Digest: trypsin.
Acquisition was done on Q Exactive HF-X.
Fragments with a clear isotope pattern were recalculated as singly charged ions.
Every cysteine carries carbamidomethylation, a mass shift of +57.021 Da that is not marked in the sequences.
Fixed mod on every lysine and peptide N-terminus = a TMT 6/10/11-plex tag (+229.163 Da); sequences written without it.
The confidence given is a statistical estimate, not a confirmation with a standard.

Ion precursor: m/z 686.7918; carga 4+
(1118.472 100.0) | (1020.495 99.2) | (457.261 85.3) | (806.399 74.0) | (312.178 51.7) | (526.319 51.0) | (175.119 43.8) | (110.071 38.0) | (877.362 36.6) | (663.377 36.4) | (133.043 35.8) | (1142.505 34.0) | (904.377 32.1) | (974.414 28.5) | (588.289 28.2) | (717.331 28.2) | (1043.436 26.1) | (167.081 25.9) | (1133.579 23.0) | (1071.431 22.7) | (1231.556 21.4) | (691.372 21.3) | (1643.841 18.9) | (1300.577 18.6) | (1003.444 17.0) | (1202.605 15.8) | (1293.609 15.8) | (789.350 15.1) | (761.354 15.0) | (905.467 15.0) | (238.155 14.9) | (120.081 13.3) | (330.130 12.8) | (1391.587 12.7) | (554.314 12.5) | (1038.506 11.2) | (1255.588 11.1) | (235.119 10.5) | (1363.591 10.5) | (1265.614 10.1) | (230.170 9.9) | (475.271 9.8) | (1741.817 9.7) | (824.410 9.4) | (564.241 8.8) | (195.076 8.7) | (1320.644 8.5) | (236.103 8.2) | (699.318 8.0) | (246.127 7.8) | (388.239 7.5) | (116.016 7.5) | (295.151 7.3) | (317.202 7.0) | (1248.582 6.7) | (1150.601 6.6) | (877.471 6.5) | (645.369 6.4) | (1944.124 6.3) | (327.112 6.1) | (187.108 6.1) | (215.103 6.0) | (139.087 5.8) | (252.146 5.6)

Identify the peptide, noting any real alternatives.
{"SAS(+79.97)PHDVDLCLVS(+79.97)PCEFEHR": 0.99}

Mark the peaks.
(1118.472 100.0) [b8] | (1020.495 99.2) [b8-H3PO4] | (457.261 85.3) [b3-H3PO4] | (806.399 74.0) [b6-H3PO4] | (312.178 51.7) [y2] | (526.319 51.0) [?] | (175.119 43.8) [y1] | (110.071 38.0) [imm. H] | (877.362 36.6) [y6] | (663.377 36.4) [?] | (133.043 35.8) [imm. C(cam)] | (1142.505 34.0) [y9-H3PO4] | (904.377 32.1) [b6] | (974.414 28.5) [y7] | (588.289 28.2) [y4] | (717.331 28.2) [y5] | (1043.436 26.1) [y8-H3PO4] | (167.081 25.9) [?] | (1133.579 23.0) [b9-H3PO4] | (1071.431 22.7) [?] | (1231.556 21.4) [b9] | (691.372 21.3) [b5-H3PO4] | (1643.841 18.9) [?] | (1300.577 18.6) [?] | (1003.444 17.0) [b7] | (1202.605 15.8) [?] | (1293.609 15.8) [b10-H3PO4] | (789.350 15.1) [b5] | (761.354 15.0) [a5] | (905.467 15.0) [b7-H3PO4] | (238.155 14.9) [?] | (120.081 13.3) [imm. F] | (330.130 12.8) [int(DVD)] | (1391.587 12.7) [b10] | (554.314 12.5) [b4-H3PO4] | (1038.506 11.2) [?] | (1255.588 11.1) [y10-H3PO4] | (235.119 10.5) [int(PH)] | (1363.591 10.5) [a10] | (1265.614 10.1) [?] | (230.170 9.9) [cleaved tag] | (475.271 9.8) [?] | (1741.817 9.7) [?] | (824.410 9.4) [?] | (564.241 8.8) [int(PHDVD)] | (195.076 8.7) [?] | (1320.644 8.5) [?] | (236.103 8.2) [?] | (699.318 8.0) [y5-H2O] | (246.127 7.8) [?] | (388.239 7.5) [b2] | (116.016 7.5) [?] | (295.151 7.3) [y2-NH3] | (317.202 7.0) [b1] | (1248.582 6.7) [?] | (1150.601 6.6) [?] | (877.471 6.5) [?] | (645.369 6.4) [?] | (1944.124 6.3) [?] | (327.112 6.1) [?] | (187.108 6.1) [int(DV-CO)] | (215.103 6.0) [int(DV)] | (139.087 5.8) [?] | (252.146 5.6) [?]

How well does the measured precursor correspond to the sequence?
Calculated m/z 686.7917 implies an error of +0.2 ppm.

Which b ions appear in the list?
b1, b2, b5, b6, b7, b8, b9 and b10.